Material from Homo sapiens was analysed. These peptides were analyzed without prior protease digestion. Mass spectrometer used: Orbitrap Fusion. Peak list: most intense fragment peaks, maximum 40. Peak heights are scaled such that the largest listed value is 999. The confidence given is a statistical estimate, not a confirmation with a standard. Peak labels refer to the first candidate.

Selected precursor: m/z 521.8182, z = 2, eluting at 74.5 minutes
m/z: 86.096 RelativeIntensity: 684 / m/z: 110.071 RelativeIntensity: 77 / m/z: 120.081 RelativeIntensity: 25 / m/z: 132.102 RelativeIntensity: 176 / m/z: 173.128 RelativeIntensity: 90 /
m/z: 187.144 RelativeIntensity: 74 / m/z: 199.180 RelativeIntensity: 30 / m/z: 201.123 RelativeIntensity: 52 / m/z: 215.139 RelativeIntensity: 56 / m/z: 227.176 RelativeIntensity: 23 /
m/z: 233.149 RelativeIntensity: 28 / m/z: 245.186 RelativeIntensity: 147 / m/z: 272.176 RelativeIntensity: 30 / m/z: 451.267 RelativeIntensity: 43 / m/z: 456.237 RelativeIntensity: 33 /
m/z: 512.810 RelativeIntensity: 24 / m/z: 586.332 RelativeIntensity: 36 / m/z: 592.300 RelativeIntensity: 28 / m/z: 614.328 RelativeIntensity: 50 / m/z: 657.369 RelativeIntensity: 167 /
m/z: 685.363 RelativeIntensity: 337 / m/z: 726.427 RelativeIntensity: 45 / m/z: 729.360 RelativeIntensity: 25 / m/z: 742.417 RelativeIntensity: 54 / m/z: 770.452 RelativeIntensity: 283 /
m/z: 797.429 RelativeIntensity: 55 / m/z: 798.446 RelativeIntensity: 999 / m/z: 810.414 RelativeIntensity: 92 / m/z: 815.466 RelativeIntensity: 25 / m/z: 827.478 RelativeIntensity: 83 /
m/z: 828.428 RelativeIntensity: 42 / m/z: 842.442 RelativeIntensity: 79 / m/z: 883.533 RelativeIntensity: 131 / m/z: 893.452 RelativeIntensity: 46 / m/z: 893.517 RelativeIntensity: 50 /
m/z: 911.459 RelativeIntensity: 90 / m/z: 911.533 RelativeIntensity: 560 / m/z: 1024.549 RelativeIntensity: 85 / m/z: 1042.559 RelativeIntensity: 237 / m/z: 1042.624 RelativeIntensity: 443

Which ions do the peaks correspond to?
86.096,immonium L/I
132.102,y1
187.144,a2
215.139,b2
227.176,y2-H2O
245.186,y2
512.810,precursor-H2O++
586.332,a6
614.328,b6
657.369,a7
685.363,b7
770.452,a8
798.446,b8
883.533,a9
893.517,b9-H2O
911.533,b9
1042.624,precursor

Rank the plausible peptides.
TLRDGAALLL
Match confidence: 90%
Runners-up: VRETQALIL, probability 5%
Apparently also in the isolation window: TVLHPDFTL/2 at m/z 521.78, with b2 201.123, y2 233.149, b4 451.267, y5 592.300, y6 729.360, b7 810.414, y7 842.442, b8 911.459